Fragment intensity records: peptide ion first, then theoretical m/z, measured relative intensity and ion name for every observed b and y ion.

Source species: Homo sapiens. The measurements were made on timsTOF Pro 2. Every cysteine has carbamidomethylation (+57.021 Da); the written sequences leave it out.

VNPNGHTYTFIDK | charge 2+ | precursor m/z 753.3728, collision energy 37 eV
262.140: 64 y2
375.224: 100 y3
619.295: 96 b6
786.403: 38 y6
887.451: 77 y7
1131.522: 56 b10
1244.606: 10 b11
1292.627: 44 y11
1359.633: 35 b12

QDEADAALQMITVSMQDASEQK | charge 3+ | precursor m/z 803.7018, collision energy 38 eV
244.093: 100 b2
468.708: 90 y8++
491.246: 41 y4
559.199: 45 b5
562.283: 66 y5
630.237: 63 b6
677.310: 44 y6
701.274: 78 b7
805.369: 64 y7
814.358: 54 b8
890.434: 39 y16++
936.409: 65 y8
942.416: 65 b9
1023.441: 32 y9
1073.457: 24 b10
1122.510: 21 y10
1186.541: 83 b11
1223.557: 33 y11
1287.589: 49 b12
1336.641: 30 y12

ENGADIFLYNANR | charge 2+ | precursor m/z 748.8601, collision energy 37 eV
301.114: 8 b3
474.242: 65 y4
600.262: 19 b6
637.305: 7 y5
750.389: 40 y6
860.415: 54 b8
897.458: 100 y7
1125.569: 46 y9
1196.606: 50 y10

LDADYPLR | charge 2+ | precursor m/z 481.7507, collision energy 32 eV
385.256: 100 y3
548.319: 79 y4
663.346: 37 y5
734.383: 41 y6
849.410: 21 y7

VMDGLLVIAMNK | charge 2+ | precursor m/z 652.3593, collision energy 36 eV
231.116: 37 b2
403.165: 45 b4
463.233: 53 y4
516.249: 54 b5
576.317: 57 y5
629.333: 37 b6
675.386: 100 y6
788.470: 31 y7
958.575: 19 y9
1073.602: 39 y10
1204.643: 39 y11

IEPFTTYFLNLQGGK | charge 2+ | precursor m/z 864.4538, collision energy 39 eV
243.134: 77 b2
340.187: 71 b3
487.255: 63 b4
502.298: 62 y5
588.303: 64 b5
616.341: 100 y6
689.350: 82 b6
729.425: 62 y7
852.414: 31 b7
876.494: 69 y8
1039.557: 77 y9
1112.566: 43 b9
1140.605: 14 y10
1241.652: 81 y11
1388.721: 45 y12
1485.774: 31 y13

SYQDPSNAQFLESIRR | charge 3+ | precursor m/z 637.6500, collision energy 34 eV
331.220: 26 y2
494.188: 63 b4
660.379: 33 y5
660.855: 32 y11++
709.381: 83 y12++
766.894: 100 y13++
773.463: 19 y6
830.924: 29 y14++
912.455: 29 y15++
920.531: 46 y7

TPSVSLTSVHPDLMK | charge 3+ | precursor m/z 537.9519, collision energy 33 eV
199.108: 25 b2
286.140: 34 b3
370.692: 37 y6++
385.208: 100 b4
603.317: 85 y5
614.324: 42 y11++
740.376: 46 y6
839.444: 41 y7
926.476: 28 y8
1027.524: 43 y9
1140.608: 15 y10
1227.640: 7 y11

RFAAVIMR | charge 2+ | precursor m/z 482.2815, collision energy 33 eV
419.243: 45 y3
518.312: 42 y4
545.319: 100 b5
589.349: 53 y5
658.404: 28 b6
807.455: 65 y7